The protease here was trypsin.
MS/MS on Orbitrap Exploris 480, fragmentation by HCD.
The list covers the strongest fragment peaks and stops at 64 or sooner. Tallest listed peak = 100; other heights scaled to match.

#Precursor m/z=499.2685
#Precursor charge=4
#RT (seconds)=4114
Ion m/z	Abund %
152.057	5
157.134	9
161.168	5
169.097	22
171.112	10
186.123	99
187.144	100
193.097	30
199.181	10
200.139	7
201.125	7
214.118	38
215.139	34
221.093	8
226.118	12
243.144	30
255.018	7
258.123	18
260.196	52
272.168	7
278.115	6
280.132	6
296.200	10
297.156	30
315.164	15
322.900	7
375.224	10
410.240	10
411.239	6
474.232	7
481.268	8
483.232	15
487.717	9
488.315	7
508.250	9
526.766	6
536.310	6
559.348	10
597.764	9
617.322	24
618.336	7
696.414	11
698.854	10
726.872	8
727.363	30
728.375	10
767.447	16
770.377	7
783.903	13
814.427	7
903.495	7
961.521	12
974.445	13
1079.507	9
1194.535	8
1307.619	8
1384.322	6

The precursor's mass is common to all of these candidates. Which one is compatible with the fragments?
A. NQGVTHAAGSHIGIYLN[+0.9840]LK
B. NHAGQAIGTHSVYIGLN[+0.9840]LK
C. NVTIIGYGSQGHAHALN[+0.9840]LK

C (NVTIIGYGSQGHAHALN[+0.9840]LK).

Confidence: high, 99%
Interpreted peaks: 260.196 is y2; 375.224 is y3; 488.315 is y4; 559.348 is y5; 696.414 is y6; 767.447 is y7; 961.521 is y9; 481.268 is y9++; 617.322 is y12++; 698.854 is y13++; 727.363 is y14++; 783.903 is y15++; 214.118 is b2; 315.164 is b3; 297.156 is b3-H2O; 410.240 is b4-H2O; 186.123 is a2; 171.112 is internal IG; 187.144 is internal TI-CO; 193.097 is internal GY-CO; 201.125 is internal VT; 215.139 is internal TI; 221.093 is internal GY; 278.115 is internal GYG